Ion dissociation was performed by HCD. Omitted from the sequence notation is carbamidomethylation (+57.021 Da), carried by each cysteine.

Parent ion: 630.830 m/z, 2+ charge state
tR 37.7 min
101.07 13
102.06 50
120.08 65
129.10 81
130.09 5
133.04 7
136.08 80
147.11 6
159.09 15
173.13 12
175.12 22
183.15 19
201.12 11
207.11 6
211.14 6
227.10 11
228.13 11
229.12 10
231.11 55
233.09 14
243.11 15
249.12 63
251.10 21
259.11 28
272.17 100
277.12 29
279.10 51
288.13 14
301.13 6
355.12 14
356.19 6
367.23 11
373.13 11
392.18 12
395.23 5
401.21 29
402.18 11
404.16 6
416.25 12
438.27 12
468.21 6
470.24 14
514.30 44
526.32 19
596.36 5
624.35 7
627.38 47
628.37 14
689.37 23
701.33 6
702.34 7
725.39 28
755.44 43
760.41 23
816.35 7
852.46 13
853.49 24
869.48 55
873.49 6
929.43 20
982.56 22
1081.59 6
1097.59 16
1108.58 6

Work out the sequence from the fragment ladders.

The precursor m/z of 630.830 at charge 2+ translates to a neutral mass of 1259.645 Da.

y series, C-terminal residue first, counted from water plus a proton (19.018):
y1 175.12: +156.10 = R
y2 272.17: +97.05 = P
y3 401.21: +129.04 = E
y4 514.30: +113.09 = L/I
y5 627.38: +113.08 = L/I
y6 755.44: +128.06 = Q
y7 869.48: +114.04 = N
y8 982.56: +113.08 = L/I
y9 1097.59: +115.03 = D
Delta mass, final y ion to intact peptide (MH+): 163.06 = Y

In the b series, reading runs from the N-terminus and begins at a proton (1.007):
b2 279.10: +278.09 = perhaps D + Y, or F + M, or M + M(+15.99) (order unknown)
b3 392.18: +113.08 = L/I

So the match is YDLNQLLEPR, and its mass works out to 1259.651 Da. Caveat: nothing in these steps tells L from I.

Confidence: 99%
Fragment matches: immonium Q = 101.07, immonium E = 102.06, immonium Y = 136.08, y(1) = 175.12, a(2) = 251.10, y(2) = 272.17, b(2) = 279.10, internal LNQ = 356.19, b(3) = 392.18, y(3) = 401.21, y(4) = 514.30, y(5) = 627.38, y(6) = 755.44, y(7)-NH3 = 852.46, y(7) = 869.48, y(8) = 982.56, y(9) = 1097.59